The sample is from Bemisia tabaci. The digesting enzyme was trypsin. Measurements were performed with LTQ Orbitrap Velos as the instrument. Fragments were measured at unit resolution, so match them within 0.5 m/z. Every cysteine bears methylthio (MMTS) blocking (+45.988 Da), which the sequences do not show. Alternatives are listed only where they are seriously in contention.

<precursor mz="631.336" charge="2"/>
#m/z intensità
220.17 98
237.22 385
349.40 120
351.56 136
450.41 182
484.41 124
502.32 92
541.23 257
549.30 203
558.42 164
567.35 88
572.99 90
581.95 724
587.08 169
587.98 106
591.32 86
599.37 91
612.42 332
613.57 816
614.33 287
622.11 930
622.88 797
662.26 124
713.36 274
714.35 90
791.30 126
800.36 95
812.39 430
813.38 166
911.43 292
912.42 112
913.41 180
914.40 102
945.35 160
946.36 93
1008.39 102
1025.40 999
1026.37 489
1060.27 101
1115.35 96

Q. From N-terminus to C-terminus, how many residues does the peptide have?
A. Its length is 11 residues.

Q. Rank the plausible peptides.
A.
  VHNVVNHISDK - 0.99

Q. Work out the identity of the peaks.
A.
b2 237.22
y3 349.40
b4 450.41
b5 549.30
b10^2 558.42
y10^2 581.95
y5 599.37
parent-H2O^2 622.11
y6 713.36
y6 13C 714.35
b7 800.36
y7 812.39
y7 13C 813.38
y8 911.43
y8 13C 912.42
b8 913.41
b8 13C 914.40
y9 1025.40
y9 13C 1026.37